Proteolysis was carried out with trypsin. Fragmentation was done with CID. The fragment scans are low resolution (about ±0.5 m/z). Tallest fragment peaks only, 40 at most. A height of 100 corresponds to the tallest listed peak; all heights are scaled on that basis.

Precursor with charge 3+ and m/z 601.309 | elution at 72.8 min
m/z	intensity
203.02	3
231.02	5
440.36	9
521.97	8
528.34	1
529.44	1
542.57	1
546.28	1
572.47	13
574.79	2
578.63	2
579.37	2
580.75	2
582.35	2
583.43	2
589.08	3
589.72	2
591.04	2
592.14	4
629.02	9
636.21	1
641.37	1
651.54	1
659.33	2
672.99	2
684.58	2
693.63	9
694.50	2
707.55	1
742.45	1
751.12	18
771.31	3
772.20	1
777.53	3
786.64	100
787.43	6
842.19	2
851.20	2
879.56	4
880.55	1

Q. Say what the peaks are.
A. [(203.02, "a2"), (231.02, "b2"), (440.36, "y7++"), (521.97, "y8++"), (572.47, "y9++"), (629.02, "y10++"), (693.63, "y11++"), (751.12, "y12++"), (777.53, "y13-H2O++"), (786.64, "y13++"), (851.20, "y14++"), (879.56, "y7"), (880.55, "y7 isotope")]

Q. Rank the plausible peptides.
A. TEADELTYPMHILIR 99%

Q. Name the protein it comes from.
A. Metal-dependent carboxypeptidase (SAMN02745229_03509, A0A1M6DD44, Butyrivibrio fibrisolvens), residues 347 to 361.

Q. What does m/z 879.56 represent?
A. The peak at m/z 879.56 is the ion y7, which here means the last 7 residues (PMHILIR), charge 1+.

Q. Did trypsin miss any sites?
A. Missed cleavages: none.

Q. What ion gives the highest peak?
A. The signal at m/z 786.64 corresponds to y13++, namely the last 13 residues (ADELTYPMHILIR), charge 2+.